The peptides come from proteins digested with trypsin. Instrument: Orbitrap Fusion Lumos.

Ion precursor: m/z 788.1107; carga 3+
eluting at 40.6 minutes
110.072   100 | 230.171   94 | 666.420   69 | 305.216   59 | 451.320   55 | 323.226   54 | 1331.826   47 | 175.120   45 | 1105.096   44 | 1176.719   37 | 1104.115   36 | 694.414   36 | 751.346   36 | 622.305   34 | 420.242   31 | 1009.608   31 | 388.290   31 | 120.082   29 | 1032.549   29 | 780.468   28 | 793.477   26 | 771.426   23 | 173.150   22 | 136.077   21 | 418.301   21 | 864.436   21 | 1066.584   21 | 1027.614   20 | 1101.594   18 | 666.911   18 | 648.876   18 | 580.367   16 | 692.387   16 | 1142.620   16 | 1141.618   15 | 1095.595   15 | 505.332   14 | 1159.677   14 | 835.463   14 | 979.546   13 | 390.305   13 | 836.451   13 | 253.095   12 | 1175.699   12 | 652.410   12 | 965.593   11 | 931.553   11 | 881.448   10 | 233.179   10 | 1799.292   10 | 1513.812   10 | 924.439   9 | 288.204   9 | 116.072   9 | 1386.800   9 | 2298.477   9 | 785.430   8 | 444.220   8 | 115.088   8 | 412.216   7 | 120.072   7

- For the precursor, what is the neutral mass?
  2361.310 Da, calculated as (m/z − 1.00728) × 3.

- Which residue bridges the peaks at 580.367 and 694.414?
  The gap comes to 114.047. The residue that fits is asparagine (N), residue mass 114.043.

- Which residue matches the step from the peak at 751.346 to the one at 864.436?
  The observed gap, 113.090, agrees with the residue mass of leucine or isoleucine (L/I), 113.084.

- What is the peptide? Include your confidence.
  (tmtpro)-DSDELK(tmtpro)SWVNEK(tmtpro)
How sure: 99%
Not ruled out: none in contention

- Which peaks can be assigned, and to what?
  intact tag: 305.216
y1: 451.320
y3: 694.414
b4: 751.346
b3: 622.305
b1: 420.242
y4: 793.477
b5: 864.436
y6: 1066.584
b6++: 648.876
y2: 580.367
b7++: 692.387
y5: 979.546
b8++: 785.430

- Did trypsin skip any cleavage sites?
  Missed cleavages: 1; C-terminal to K6.

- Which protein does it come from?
  Spectrin alpha chain, non-erythrocytic 1 (Sptan1, P16546), residues 581 to 592.

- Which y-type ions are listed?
  y1, y2, y3, y4, y5 and y6.